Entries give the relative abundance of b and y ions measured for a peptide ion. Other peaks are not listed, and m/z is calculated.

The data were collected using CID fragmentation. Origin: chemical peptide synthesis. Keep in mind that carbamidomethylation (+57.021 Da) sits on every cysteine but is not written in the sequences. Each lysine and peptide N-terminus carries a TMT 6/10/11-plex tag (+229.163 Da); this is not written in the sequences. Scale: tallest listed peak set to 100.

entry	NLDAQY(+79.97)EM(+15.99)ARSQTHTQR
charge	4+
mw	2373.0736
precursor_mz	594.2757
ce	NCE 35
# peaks
175.1190	1 <y1>,
271.1457	2 <y4^2>,
303.1775	2 <y2>,
321.6695	7 <y5^2>,
344.2131	8 <b1>,
404.2252	9 <y3>,
411.2035	3 <y10^3>,
429.2148	6 <y7^2>,
454.2177	3 <y11^3>,
457.2972	15 <b2>,
507.2654	16 <y8^2>,
535.2276	14 <y12^3>,
541.2841	11 <y4>,
542.7839	14 <y9^2>,
572.3242	100 <b3>,
601.5928	6 <y14^3>,
616.3016	12 <y10^2>,
639.9352	7 <y15^3>,
642.3318	10 <y5>,
643.3613	26 <b4>,
657.6258	3 <b14^3>,
677.6298	2 <y16^3>,
680.8229	36 <y11^2>,
691.3083	2 <b15^3>,
733.9946	5 <b16^3>,
759.3365	2 <b10^2>,
770.3904	23 <y6>,
771.4199	25 <b5>,
802.3378	53 <y12^2>,
857.4224	10 <y7>,
866.8818	3 <b12^2>,
901.8856	6 <y14^2>,
917.4056	1 <b13^2>,
1013.5235	1 <y8>,
1014.4495	2 <b6>,
1015.9411	1 <y16^2>

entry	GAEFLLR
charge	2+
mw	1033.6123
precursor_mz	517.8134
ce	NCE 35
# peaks
175.1190	30 <y1>,
287.1917	3 <b1>,
288.2030	3 <y2>,
358.2288	7 <b2>,
401.2871	3 <y3>,
487.2714	60 <b3>,
548.3555	57 <y4>,
634.3398	47 <b4>,
677.3981	5 <y5>,
747.4238	100 <b5>,
748.4352	24 <y6>,
860.5079	66 <b6>

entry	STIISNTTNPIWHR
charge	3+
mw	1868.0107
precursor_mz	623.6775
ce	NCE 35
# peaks
175.1190	1 <y1>,
249.6322	1 <y3^2>,
312.1779	13 <y2>,
317.2022	3 <b1>,
354.7007	20 <y5^2>,
411.7221	10 <y6^2>,
418.2499	4 <b2>,
462.2459	13 <y7^2>,
498.2572	44 <y3>,
512.7698	8 <y8^2>,
531.3340	35 <b3>,
569.7913	8 <y9^2>,
611.3412	54 <y4>,
613.3073	13 <y10^2>,
644.4180	54 <b4>,
669.8493	10 <y11^2>,
708.3940	100 <y5>,
726.3913	3 <y12^2>,
731.4501	23 <b5>,
776.9152	4 <y13^2>,
822.4370	42 <y6>,
845.4930	23 <b6>,
847.9568	20 <b13^2>,
923.4846	30 <y7>,
946.5406	14 <b7>,
1024.5323	5 <y8>,
1047.5884	8 <b8>,
1161.6312	10 <b9>,
1225.6073	3 <y10>

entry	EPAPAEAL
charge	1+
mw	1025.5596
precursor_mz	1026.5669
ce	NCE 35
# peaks
359.2128	31 <b1>,
456.2656	12 <b2>,
500.2715	50 <y5>,
527.3027	67 <b3>,
571.3086	3 <y6>,
624.3555	4 <b4>,
668.3614	91 <y7>,
695.3926	27 <b5>,
824.4351	100 <b6>,
895.4723	72 <b7>

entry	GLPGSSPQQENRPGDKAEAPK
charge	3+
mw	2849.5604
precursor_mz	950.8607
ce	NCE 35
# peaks
287.1917	3 <b1>,
372.7263	7 <y5^2>,
376.2757	35 <y1>,
400.2757	9 <b2>,
473.3285	14 <y2>,
497.3285	2 <b3>,
544.3656	8 <y3>,
551.3552	12 <y6^2>,
554.3500	3 <b4>,
608.8687	1 <y7^2>,
641.3820	5 <b5>,
673.4082	7 <y4>,
685.9058	5 <y9^2>,
728.4140	8 <b6>,
740.8889	9 <b12^2>,
744.4453	3 <y5>,
763.9564	1 <y10^2>,
789.4153	4 <b13^2>,
817.9260	18 <b14^2>,
820.9778	90 <y11^2>,
825.4668	4 <b7>,
875.4395	100 <b15^2>,
885.4991	6 <y12^2>,
953.5254	2 <b8>,
1013.5577	2 <y14^2>,
1054.0685	6 <b16^2>,
1062.0841	15 <y15^2>,
1081.5840	3 <b9>,
1089.5870	3 <b17^2>,
1101.7032	44 <y6>,
1105.6001	4 <y16^2>,
1149.1161	7 <y17^2>,
1154.1083	20 <b18^2>,
1189.6268	13 <b19^2>,
1210.6266	9 <b10>,
1216.7301	4 <y7>,
1226.1532	86 <y19^2>,
1273.7516	2 <y8>,
1282.6953	6 <y20^2>,
1324.6694	2 <b11>,
1370.8044	6 <y9>,
1480.7706	2 <b12>,
1749.8717	8 <b15>

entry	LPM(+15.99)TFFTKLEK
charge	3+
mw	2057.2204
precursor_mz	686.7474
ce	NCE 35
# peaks
343.2543	67 <b1>,
376.2757	17 <y1>,
809.9676	17 <y9^2>,
858.4940	100 <y10^2>

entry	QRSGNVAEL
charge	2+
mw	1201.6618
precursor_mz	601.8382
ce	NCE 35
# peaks
329.6953	1 <b4^2>,
358.2288	2 <b1>,
386.7168	7 <b5^2>,
436.2510	15 <b6^2>,
471.7696	39 <b7^2>,
514.3299	4 <b2>,
536.2908	89 <b8^2>,
545.2930	100 <y5>,
772.4263	3 <b5>,
845.4476	3 <y8>,
871.4948	5 <b6>,
942.5319	10 <b7>,
1071.5745	2 <b8>

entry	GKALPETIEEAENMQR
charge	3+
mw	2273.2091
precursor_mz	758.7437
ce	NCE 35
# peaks
303.1775	2 <y2>,
322.7284	6 <b2^2>,
358.2470	35 <b3^2>,
414.7890	100 <b4^2>,
434.2180	6 <y3>,
463.3154	4 <b5^2>,
527.8367	67 <b6^2>,
548.2609	27 <y4>,
560.2586	2 <y9^2>,
578.3605	78 <b7^2>,
634.9026	35 <b8^2>,
644.4496	8 <b2>,
675.3037	2 <y11^2>,
677.3035	20 <y5>,
699.4238	82 <b9^2>,
715.4867	25 <b3>,
723.8301	12 <y12^2>,
748.3406	25 <y6>,
763.9451	24 <b10^2>,
799.4637	31 <b11^2>,
828.5707	39 <b4>,
863.9850	41 <b12^2>,
877.3832	37 <y7>,
921.0065	27 <b13^2>,
986.5267	10 <b14^2>,
994.5197	2 <y15^2>,
1006.4258	51 <y8>,
1050.5560	22 <b15^2>,
1054.6661	6 <b6>,
1119.5099	18 <y9>,
1155.7137	4 <b7>,
1220.5576	18 <y10>,
1268.7979	4 <b8>,
1349.6002	4 <y11>,
1446.6530	39 <y12>,
1559.7369	2 <y13>